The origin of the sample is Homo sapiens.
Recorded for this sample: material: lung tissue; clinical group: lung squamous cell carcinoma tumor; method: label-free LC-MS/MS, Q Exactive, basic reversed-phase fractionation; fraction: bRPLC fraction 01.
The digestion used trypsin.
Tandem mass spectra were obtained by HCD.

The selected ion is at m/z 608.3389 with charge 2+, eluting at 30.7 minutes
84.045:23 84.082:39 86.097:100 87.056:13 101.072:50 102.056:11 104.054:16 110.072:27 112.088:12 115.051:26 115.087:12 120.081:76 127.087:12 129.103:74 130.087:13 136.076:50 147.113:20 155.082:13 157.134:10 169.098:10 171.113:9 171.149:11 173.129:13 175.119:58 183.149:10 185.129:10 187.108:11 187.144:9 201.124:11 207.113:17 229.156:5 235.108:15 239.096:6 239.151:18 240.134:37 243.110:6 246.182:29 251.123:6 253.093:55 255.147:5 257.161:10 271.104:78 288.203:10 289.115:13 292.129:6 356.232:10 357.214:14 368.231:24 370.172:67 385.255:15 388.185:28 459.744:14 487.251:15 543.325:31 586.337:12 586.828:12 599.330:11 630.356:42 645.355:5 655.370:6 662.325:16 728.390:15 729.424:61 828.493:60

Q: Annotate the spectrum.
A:
  175.12 y1 +R
  288.20 y2 +I
  385.26 y3 +P
  543.33 y5 +GT
  630.36 y6 +S
  729.42 y7 +V
  828.49 y8 +V
  115.05 b1 +(carb)-A
  289.12 b3 +SS
  388.19 b4 +V
  487.25 b5 +V
  368.23 y3-NH3
  271.10 b3-H2O
  370.17 b4-H2O
  87.06 a1
  599.33 p-H2O²⁺
  169.10 internal-SV-H2O
  187.11 internal-SV
  86.10 imm L/I
  112.09 imm R-NH3

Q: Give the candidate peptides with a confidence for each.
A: (carb)-ASSVVVSGTPIR
Confidence: high